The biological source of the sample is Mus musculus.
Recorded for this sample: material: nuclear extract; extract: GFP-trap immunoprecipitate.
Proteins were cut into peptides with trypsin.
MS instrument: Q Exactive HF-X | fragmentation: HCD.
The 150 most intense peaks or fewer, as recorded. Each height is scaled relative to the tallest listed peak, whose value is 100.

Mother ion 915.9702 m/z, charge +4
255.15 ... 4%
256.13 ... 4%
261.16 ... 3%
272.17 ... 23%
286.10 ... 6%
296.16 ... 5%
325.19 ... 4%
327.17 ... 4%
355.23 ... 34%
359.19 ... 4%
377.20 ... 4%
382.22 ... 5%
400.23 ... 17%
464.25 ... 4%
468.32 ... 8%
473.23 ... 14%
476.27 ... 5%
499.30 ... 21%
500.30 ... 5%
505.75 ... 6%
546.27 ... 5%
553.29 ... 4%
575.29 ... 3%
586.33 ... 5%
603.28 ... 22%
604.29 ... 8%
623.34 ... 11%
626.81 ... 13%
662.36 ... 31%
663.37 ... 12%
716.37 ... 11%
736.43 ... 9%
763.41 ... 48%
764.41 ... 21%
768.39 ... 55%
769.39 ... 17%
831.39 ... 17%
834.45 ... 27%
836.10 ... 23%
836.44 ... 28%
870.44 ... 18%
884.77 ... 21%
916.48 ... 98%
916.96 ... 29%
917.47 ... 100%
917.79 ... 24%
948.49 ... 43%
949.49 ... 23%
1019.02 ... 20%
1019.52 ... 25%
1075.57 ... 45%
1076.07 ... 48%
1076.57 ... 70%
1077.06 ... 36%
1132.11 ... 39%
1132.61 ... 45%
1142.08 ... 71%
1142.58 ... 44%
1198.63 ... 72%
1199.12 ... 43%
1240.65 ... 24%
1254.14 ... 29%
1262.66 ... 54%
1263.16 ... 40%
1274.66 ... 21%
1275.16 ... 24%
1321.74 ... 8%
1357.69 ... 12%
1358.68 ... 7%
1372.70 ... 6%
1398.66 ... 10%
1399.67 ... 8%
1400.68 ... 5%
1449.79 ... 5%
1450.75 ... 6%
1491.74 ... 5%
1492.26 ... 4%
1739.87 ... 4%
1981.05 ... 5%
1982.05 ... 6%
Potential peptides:
1. REIHLNGCSLEMLSRPSLLITDSFNATYVQPR [90%]
Matched intensity: 38%
Bonds covered: 14 of 31
Protein: Cleavage and polyadenylation specificity factor subunit 2 (Cpsf2, O35218)
Species: Mus musculus
Order taken from the database: R1-L5, G7-S9, L10-E11, M12-R15, P16-L18, T21-F24, A26-T27, P31-R32
Interpreted peaks:
272.17	y2
400.23	y3
499.30	y4
662.36	y5
834.45	y7
948.49	y8
1398.66	y12
325.19	b5^2
382.22	b6^2
255.15	b6^3
505.75	b9^2
626.81	b11^2
1739.87	b15
870.44	b15^2
1019.02	b18^2
1075.57	b19^2
1132.11	b20^2
553.29	b10-H2O^2
1274.66	b23-H2O^2
1491.74	b27-NH3^2
663.37	y5+i
949.49	y8+i
1019.52	b18^2+i
1076.07	b19^2+i
1076.57	b19^2+2i
1077.06	b19^2+3i
1132.61	b20^2+i
1275.16	b23-H2O^2+i
1399.67	y12+i
1400.68	y12+2i